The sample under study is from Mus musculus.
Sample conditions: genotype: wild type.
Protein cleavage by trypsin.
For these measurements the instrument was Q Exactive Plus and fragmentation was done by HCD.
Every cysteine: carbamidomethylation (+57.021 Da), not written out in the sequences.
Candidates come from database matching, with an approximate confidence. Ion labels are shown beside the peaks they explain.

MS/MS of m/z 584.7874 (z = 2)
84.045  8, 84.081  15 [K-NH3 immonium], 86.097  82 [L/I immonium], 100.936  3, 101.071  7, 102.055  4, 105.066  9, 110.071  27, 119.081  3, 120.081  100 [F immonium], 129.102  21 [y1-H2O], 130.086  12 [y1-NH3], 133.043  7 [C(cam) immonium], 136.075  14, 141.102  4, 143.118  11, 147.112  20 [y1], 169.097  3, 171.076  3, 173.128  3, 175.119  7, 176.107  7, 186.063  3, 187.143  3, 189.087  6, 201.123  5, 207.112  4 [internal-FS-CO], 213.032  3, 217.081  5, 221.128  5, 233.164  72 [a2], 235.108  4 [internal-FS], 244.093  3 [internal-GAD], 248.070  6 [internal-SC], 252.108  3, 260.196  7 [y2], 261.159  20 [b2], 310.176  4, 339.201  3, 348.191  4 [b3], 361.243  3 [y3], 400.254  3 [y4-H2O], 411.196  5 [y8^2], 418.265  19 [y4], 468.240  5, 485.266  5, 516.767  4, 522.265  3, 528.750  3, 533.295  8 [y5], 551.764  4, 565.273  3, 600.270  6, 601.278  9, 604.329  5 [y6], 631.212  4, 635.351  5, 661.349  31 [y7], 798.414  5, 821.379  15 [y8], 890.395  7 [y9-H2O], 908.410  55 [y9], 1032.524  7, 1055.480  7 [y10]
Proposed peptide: LFSCGADGTLK
Assignment confidence: high, 99%
Modified residues: only the fixed ones
Elemental formula: C50H81N13O17S
Theoretical neutral mass: 1167.5594 Da
Precursor error: +0.7 ppm
Intensity explained: 71%
Bond coverage: 10 of 10
Source protein: DmX-like protein 2 (Dmxl2, Q8BPN8)
Position in protein: 3004-3014
Taxon: Mus musculus
Observed mass: 1167.560 Da
Residues whose order the peaks leave open: none